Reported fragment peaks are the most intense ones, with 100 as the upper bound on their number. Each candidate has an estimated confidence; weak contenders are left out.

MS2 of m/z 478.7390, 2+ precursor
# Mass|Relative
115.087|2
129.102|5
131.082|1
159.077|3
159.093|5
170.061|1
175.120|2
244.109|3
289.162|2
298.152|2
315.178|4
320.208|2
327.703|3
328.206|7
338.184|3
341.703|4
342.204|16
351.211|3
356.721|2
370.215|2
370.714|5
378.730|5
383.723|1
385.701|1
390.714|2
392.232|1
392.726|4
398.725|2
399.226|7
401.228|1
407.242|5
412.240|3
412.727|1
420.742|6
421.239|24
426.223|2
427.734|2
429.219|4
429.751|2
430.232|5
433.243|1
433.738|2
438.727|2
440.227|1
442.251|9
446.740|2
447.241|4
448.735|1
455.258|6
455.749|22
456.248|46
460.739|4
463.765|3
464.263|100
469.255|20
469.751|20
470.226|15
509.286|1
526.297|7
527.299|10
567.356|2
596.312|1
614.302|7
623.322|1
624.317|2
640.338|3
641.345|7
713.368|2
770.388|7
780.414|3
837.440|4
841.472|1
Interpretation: WGVSTHGGR [fairly high]
Modified residues: none | Formula: C41H61N15O12 | Theoretical neutral mass: 955.4624 Da | Precursor neutral mass: 955.463 Da
Annotated peaks: {"175.120": "y1", "289.162": "y3", "426.223": "y4", "614.302": "y6", "713.368": "y7", "770.388": "y8", "385.701": "y8(2+)", "244.109": "b2", "315.178": "a3", "470.226": "precursor-NH3(2+)", "159.093": "immonium W"}

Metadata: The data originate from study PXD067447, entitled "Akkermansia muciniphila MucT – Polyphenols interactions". In terms of species, the sample is from Akkermansia muciniphila ATCC BAA-835. Recorded for this sample: strain: MucT (ATCC BAA-835); material: cells; medium: basal medium; treatment: vehicle control; time: 21 h. Proteins were proteolysed with trypsin. Fragmentation by HCD; spectra measured on Orbitrap Exploris 480.